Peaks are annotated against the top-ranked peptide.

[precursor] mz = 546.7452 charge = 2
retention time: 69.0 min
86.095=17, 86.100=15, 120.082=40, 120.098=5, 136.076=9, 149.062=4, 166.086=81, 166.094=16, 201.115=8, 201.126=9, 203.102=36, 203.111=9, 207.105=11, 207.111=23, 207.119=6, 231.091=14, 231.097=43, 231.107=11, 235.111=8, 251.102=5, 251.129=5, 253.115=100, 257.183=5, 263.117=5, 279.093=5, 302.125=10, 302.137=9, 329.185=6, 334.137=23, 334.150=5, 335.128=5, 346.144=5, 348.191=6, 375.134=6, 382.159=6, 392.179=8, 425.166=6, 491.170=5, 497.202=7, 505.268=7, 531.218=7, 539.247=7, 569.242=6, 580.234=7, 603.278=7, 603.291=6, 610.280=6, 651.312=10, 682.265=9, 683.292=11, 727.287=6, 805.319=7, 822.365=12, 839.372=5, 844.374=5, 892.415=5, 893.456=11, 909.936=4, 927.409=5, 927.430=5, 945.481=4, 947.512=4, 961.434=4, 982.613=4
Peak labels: 166.086 = y1 +F, 253.115 = y2 +S, 231.097 = b2 +TE, 302.137 = b3 +A, 727.287 = b6 +FDY, 927.409 = b8 +LS, 235.111 = y2-H2O, 348.191 = y3-H2O, 844.374 = y7-H2O, 822.365 = b7-H2O, 203.102 = a2, 201.126 = internal LS, 251.102 = internal DY-CO, 279.093 = internal DY, 334.137 = internal AFD, 392.179 = internal DYL, 497.202 = internal AFDY, 539.247 = internal FDYL, 86.095 = L/I immonium, 120.082 = F immonium, 136.076 = Y immonium
Best candidate: TEAFDYLSF, probability 99%
Modifications: none
Molecular formula: C52H69N9O17
Calculated monoisotopic mass: 1091.4811 Da
Mass error: -4.8 ppm
Share of listed intensity explained: 58%
Backbone bonds with an ion: 5 of 8
Protein match: Fanconi anemia group I protein (FANCI, Q9NVI1)
Position in protein: 482-490
Species: Homo sapiens
Neutral mass: 1091.476 Da
Order not shown by the fragments: T1-E2, F4-Y6

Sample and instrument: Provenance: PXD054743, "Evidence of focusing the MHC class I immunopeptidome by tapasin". Sample from Homo sapiens. Recorded for this sample: strain: LCL 721.220; material: B-lymphoblast cell line; genotype: HLA-B*44:05 W147A mutant with tapasin; extract: MHC class I immunoaffinity purified peptides, acid eluted; fraction: 3. The peptides were analyzed without enzymatic digestion. Acquired on TripleTOF 5600.